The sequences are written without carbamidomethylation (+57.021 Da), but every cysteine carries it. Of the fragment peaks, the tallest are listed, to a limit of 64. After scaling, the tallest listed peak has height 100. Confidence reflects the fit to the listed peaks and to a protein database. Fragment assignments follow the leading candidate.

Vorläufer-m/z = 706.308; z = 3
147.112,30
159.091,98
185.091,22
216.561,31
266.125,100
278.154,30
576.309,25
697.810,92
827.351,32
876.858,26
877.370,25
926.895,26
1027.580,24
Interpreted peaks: 147.112 y1 +K; 278.154 y2 +M; 697.810 y11²⁺; 876.858 y14²⁺ +NED; 266.125 b3 +GAH; 827.351 b15²⁺; 159.091 immonium W
Peptide: GAHVNEDFPDRDDANWMK [0.90]
Mods: none
Monoisotopic mass: 2115.9069 Da
Backbone bonds with an ion: 6 of 17
Observed mass: 2115.902 Da

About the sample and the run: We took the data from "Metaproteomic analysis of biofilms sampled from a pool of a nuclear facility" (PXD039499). Recorded for this sample: organism: biofilm bacterial community (Sphingomonas, Caulobacter, Acidovorax); material: biofilm scraped from pool wall; setting: storage pool for radioactive materials in a nuclear facility. Digestion enzyme: trypsin. For these measurements the instrument was Q Exactive HF.